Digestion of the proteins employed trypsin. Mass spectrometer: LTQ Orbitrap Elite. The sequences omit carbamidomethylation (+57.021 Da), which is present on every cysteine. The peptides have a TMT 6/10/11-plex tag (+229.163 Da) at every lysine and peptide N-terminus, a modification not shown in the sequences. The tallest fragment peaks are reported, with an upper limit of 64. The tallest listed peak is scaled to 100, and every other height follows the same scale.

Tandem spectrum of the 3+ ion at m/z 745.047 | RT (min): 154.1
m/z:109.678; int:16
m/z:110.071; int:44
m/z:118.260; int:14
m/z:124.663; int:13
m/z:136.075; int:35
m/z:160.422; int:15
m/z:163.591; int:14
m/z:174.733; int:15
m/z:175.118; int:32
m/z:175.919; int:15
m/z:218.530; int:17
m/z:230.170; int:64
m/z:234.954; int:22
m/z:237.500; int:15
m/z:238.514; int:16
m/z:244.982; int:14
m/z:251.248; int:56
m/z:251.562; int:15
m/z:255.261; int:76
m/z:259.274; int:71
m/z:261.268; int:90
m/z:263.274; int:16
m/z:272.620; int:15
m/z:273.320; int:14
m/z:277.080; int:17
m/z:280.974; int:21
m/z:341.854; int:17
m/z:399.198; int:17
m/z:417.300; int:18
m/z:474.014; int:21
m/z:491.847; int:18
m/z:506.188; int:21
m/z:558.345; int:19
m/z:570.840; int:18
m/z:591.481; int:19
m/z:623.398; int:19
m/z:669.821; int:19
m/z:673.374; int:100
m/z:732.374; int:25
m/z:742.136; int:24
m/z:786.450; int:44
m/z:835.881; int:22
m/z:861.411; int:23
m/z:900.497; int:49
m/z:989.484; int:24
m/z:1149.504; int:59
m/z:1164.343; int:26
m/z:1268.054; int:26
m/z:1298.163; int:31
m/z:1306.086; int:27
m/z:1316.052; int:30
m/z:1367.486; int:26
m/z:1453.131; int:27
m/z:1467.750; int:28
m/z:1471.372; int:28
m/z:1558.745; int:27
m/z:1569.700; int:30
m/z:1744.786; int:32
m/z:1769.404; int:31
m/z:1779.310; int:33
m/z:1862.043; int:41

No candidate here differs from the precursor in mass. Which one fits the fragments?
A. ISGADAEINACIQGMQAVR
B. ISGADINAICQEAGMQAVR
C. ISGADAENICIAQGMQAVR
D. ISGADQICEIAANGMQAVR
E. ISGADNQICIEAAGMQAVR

B = ISGADINAICQEAGMQAVR. How many b and y ions does each candidate match? 3 for A, 9 for B, 3 for C, 3 for D and 4 for E.

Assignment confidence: secure, 99%
Annotation:
| m/z | ion |
|---|---|
| 175.12 | y1 |
| 732.37 | y7 |
| 861.41 | y8 |
| 989.48 | y9 |
| 1149.50 | y10 |
| 558.35 | b4 |
| 673.37 | b5 |
| 786.45 | b6 |
| 900.50 | b7 |
| 230.17 | tag ion |